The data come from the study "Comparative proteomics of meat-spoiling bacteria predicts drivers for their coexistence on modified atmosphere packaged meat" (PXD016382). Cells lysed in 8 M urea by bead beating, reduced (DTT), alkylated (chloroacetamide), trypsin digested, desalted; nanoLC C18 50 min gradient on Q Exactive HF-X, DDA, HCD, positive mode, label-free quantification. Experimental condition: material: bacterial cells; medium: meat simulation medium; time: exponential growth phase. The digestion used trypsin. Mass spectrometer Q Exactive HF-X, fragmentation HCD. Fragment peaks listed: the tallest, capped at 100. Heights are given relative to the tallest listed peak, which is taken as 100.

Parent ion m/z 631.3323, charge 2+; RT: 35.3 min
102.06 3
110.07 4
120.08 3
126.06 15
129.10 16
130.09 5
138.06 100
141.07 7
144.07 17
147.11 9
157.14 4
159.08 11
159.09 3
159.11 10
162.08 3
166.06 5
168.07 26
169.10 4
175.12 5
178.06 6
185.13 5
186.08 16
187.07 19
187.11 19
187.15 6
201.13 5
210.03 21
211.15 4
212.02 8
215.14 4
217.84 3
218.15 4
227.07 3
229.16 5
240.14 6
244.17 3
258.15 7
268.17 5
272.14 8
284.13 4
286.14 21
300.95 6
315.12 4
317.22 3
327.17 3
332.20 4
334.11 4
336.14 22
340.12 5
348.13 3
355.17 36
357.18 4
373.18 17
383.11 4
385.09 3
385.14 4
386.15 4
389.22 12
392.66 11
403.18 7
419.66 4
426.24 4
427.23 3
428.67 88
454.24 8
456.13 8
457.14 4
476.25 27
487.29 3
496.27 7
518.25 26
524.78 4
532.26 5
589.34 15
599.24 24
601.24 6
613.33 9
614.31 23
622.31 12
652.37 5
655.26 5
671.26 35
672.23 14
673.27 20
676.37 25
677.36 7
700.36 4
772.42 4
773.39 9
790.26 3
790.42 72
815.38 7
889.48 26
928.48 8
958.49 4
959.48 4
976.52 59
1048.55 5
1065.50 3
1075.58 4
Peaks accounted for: y1-18 = 129.10; y1-17 = 130.09; y1 = 147.11; a2 = 159.08; b2 = 187.07; a3 = 258.15; b3 = 286.14; y3 = 332.20; b4-18 = 355.17; b4 = 373.18; y4 = 389.22; b5-18 = 454.24; y5 = 476.25; y6 = 589.34; y7 = 676.37; y8-17 = 773.39; y8 = 790.42; y9 = 889.48; y10-17 = 959.48; y10 = 976.52; y11 = 1075.58
Peptide: ADVSVNSLSGGQK (confidence 0.99)
PTMs: none
Chemical formula: C51H88N16O21
Calculated mass: 1260.6310 Da
Error: +15.1 ppm
Explained intensity: 34%
Bonds covered: 10 of 12
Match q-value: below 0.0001
Species: Leuconostoc gelidum
Measured neutral mass: 1260.650 Da